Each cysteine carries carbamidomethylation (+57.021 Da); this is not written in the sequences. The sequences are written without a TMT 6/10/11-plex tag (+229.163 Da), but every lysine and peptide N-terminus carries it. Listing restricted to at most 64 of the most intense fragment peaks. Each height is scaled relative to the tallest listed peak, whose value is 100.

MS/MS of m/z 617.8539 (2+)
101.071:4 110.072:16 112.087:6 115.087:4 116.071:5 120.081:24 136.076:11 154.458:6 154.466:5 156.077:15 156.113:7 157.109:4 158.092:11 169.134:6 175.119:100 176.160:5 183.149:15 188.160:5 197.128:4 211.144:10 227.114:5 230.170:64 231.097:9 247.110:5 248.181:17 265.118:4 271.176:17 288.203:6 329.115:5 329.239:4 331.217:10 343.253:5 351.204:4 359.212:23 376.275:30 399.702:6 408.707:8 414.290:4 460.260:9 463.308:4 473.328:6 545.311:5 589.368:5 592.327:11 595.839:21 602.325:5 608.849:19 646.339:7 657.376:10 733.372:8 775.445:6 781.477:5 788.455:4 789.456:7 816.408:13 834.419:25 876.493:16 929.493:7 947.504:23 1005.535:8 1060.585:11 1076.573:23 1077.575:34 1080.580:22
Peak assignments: [(112.087, "imm. R-NH3"), (157.109, "y1-H2O"), (158.092, "y1-NH3"), (175.119, "y1"), (230.170, "tag ion"), (271.176, "y2-NH3"), (288.203, "y2"), (331.217, "a1"), (359.212, "b1"), (460.260, "b2"), (589.368, "y5"), (608.849, "precursor-H2O^2+"), (646.339, "b3"), (733.372, "b4"), (775.445, "y6"), (816.408, "b5-H2O"), (834.419, "b5"), (876.493, "y7"), (929.493, "b6-H2O"), (947.504, "b6"), (1060.585, "b7")]
Plausible peptides:
1) ETWSTLLR, confident, 99%
Elemental formula: C53[13C]4H92N13[15N]O16
Error: +1.0 ppm
Explained intensity: 48%
Protein: EAL domain-containing protein (DQK91_01495, A0A6P1ZLF3)
Position in protein: 373-380

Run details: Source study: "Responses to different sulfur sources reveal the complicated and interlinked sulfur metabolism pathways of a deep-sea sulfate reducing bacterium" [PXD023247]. This one is from Oceanidesulfovibrio marinus. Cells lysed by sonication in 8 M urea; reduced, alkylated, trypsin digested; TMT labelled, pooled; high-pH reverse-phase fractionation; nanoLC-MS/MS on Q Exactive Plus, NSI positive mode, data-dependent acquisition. Experimental condition: run type: fraction series; strain: CS1; material: cells. Protein digestion was performed with trypsin. Instrument and fragmentation method: Q Exactive Plus, HCD.